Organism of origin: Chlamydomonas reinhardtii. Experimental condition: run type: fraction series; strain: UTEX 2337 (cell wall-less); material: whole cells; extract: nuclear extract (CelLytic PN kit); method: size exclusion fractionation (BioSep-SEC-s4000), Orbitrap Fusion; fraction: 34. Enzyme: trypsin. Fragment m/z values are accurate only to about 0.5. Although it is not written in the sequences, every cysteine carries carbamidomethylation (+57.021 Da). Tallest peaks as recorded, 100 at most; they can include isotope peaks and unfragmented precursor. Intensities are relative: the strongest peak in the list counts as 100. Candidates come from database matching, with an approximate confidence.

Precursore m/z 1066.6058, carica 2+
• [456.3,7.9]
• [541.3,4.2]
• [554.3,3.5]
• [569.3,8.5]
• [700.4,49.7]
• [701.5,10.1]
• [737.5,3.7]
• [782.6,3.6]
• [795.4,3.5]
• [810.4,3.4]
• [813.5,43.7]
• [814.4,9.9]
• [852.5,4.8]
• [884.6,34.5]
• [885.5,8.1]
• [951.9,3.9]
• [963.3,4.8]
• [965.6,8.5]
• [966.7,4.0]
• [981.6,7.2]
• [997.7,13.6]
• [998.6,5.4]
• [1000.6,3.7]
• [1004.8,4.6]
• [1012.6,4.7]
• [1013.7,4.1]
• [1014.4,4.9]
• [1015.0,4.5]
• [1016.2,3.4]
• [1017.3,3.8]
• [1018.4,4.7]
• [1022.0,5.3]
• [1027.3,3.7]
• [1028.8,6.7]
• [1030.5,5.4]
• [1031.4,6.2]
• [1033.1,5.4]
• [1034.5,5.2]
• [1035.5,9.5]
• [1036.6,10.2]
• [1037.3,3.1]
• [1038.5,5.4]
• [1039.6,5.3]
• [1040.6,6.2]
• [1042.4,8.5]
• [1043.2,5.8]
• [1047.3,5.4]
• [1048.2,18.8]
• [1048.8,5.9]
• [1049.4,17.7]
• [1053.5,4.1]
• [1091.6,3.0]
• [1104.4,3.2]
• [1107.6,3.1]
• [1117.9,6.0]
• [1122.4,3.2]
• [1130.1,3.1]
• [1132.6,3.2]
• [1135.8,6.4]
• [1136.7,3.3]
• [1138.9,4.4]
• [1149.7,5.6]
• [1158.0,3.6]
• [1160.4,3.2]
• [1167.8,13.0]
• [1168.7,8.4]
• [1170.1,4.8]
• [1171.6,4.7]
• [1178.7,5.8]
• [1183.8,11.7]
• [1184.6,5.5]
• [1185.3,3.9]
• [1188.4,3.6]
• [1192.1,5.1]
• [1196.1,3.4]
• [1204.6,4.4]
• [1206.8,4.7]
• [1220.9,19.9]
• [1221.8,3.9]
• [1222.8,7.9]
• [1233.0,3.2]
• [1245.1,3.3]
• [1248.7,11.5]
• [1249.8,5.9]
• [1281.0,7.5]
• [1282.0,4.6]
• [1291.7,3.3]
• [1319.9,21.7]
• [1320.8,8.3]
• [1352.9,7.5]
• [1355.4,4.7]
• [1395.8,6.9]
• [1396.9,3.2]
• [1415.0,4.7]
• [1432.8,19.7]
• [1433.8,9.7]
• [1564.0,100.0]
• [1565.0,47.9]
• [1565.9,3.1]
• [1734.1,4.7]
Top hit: AVIDGLPADIVALALPLDLDK
Confidence: 0.98
PTMs: none; Molecular formula: C98H166N22O30; Mass error: -8.0 ppm; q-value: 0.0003; Taxon: Chlamydomonas reinhardtii; Neutral mass: 2131.197 Da; Order not fixed by the main ion series: A1-V2, I3-D4, P7-A8, V11-A12, P16-K21
Fragment ions: 700.4 = y(6) | 813.5 = y(7) | 884.6 = y(8) | 997.7 = y(9) | 1167.8 = y(11) | 1395.8 = y(13) | 1564.0 = y(15) | 1734.1 = y(17) | 981.6 = y(19) 2+ | 456.3 = b(5) | 569.3 = b(6) | 737.5 = b(8) | 852.5 = b(9) | 965.6 = b(10) | 1135.8 = b(12) | 1248.7 = b(13) | 1319.9 = b(14) | 1432.8 = b(15) | 1149.7 = y(11)-H2O | 541.3 = a(6) | 1036.6 = a(11) | 701.5 = y(6) isotope | 814.4 = y(7) isotope | 885.5 = y(8) isotope | 966.7 = b(10) isotope | 998.6 = y(9) isotope | 1136.7 = b(12) isotope | 1168.7 = y(11) isotope | 1249.8 = b(13) isotope | 1320.8 = b(14) isotope | 1396.9 = y(13) isotope | 1433.8 = b(15) isotope | 1565.0 = y(15) isotope